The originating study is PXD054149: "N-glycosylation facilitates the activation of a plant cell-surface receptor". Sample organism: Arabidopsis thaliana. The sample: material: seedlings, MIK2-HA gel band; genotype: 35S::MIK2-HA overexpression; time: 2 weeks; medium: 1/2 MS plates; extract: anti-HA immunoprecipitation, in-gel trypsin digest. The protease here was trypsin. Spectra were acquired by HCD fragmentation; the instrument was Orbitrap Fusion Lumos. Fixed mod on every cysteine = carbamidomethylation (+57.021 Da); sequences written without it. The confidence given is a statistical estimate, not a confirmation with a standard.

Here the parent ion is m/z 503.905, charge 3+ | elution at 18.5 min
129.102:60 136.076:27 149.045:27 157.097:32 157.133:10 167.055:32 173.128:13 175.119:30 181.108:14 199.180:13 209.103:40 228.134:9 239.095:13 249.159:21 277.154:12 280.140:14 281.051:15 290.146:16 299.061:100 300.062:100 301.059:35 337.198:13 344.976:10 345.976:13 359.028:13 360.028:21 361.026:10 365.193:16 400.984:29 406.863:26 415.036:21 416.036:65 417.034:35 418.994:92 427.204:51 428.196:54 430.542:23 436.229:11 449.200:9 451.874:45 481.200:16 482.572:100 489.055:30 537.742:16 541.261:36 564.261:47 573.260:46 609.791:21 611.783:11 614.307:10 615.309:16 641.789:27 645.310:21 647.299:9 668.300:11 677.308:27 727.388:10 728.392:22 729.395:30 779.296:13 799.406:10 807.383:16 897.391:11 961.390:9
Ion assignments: y1 (175.119), y2 (290.146), y3 (427.204), y4 (564.261), y7 (961.390), y7²⁺ (481.200), y8²⁺ (537.742), y9²⁺ (573.260), y10²⁺ (641.789), y10³⁺ (428.196), y11²⁺ (677.308), y11³⁺ (451.874), b2 (157.097), b3 (228.134), b4 (365.193), b5 (436.229), b8 (799.406), b12²⁺ (668.300), y5-CH4SO (647.299), y7-CH4SO (897.391), y7-CH4SO²⁺ (449.200), y9-CH4SO²⁺ (541.261), y10-CH4SO²⁺ (609.791), y11-CH4SO²⁺ (645.310), a2 (129.102), a4 (337.198), p-CH4SO³⁺ (482.572), AHA internal (280.140), imm Y (136.076)
Interpretation: GVAHALSYM(+15.99)HHDR
How sure: 99%
Molecular formula: C64H96N22O19S
Calculated monoisotopic mass: 1508.6943 Da
Explained intensity: 45%
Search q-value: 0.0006
Order taken from the database: G1-V2, S7-Y8